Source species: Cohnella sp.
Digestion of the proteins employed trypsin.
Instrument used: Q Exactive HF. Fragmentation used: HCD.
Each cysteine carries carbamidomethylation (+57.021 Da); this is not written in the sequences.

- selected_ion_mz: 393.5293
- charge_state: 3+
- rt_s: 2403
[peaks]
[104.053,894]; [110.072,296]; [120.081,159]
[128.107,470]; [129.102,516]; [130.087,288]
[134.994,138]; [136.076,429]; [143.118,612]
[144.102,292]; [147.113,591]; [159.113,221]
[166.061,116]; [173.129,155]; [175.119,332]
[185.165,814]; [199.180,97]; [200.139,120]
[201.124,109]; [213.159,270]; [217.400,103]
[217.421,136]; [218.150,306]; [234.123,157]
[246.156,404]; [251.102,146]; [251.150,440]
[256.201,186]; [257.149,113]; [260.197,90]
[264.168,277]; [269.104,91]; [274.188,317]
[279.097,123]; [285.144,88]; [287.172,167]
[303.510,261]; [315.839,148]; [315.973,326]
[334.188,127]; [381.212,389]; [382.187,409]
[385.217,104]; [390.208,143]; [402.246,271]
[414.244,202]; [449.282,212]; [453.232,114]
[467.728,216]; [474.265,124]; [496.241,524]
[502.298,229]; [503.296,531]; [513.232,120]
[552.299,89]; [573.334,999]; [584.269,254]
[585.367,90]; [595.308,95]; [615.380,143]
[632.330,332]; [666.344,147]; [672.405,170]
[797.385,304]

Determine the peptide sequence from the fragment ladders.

At charge 3+, a precursor m/z of 393.5293 gives a neutral mass of 1177.566 Da.

Starting from water plus a proton (19.018), the y series reads from the C-terminus:
y1 147.113: +128.095 = K
y2 218.150: +71.037 = A
y3 381.212: +163.062 = Y
y4 496.241: +115.029 = D
y5 595.308: +99.067 = V
y6 666.344: +71.036 = A
y7 797.385: +131.041 = M
Going from the last y ion to the whole peptide (MH+): 381.19 = an unread stretch

Start at 1.007 (a proton) and follow the b series from the N-terminus:
b? 382.187: +381.180 = an unread stretch
b? 513.232: +131.045 = M
b? 584.269: +71.037 = A

Partial sequence: (381.180 Da)MAVDYAK.

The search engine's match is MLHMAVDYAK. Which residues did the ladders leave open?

381.180: MLH, 381.183 by calculation
Total: 1177.562 Da calculated, 1177.566 Da from the precursor.

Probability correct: 0.99
What each peak is:
- 104.05: immonium M
- 110.07: immonium H
- 129.10: y1-H2O
- 130.09: y1-NH3
- 136.08: immonium Y
- 147.11: y1
- 200.14: y2-H2O
- 201.12: y2-NH3
- 218.15: y2
- 381.21: y3
- 382.19: b3
- 467.73: y8++
- 496.24: y4
- 513.23: b4
- 584.27: b5
- 595.31: y5
- 666.34: y6
- 797.39: y7